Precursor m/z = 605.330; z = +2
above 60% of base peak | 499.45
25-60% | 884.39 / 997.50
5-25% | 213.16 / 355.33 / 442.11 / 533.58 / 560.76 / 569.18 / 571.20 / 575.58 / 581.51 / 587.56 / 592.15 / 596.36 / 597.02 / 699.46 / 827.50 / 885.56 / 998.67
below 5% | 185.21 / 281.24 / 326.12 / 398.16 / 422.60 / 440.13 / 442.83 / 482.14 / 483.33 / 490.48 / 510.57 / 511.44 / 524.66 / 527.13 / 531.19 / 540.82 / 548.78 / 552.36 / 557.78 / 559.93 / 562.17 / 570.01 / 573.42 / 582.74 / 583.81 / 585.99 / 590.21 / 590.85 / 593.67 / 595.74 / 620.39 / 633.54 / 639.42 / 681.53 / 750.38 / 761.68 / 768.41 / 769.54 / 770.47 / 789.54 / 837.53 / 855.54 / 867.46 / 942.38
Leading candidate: LVIGGAQESSSR[Label:13C(6)] (prob. 99%)
Bonds covered: 10 of 11
Protein: Phostensin (Ppp1r18, Q8BQ30)
Location: 155-166
Taxon: Mus musculus
Order taken from the database: S11-R12
Peak annotations: y(4) = 442.11, y(5) = 571.20, y(6) = 699.46, y(7) = 770.47, y(8) = 827.50, y(9) = 884.39, y(9)(2+) = 442.83, y(10) = 997.50, y(10)(2+) = 499.45, y(11)(2+) = 548.78, b(2) = 213.16, b(6) = 511.44, b(7) = 639.42, b(8) = 768.41, b(9) = 855.54, b(10) = 942.38, b(8)-18 = 750.38, a(2) = 185.21, parent-18(2+) = 596.36, b(8) iso1 = 769.54, y(9) iso1 = 885.56, y(10) iso1 = 998.67

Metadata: The material is from Mus musculus. The sample: strain: TtT/GF; material: cultured cells; silac mix: vehicle (light) and SB431542 TGFβ receptor I inhibitor (heavy); fraction: fraction 11. The digesting enzyme was trypsin. Tandem mass spectra were obtained on LTQ Orbitrap. Fragments were measured at unit resolution, so match them within 0.5 m/z.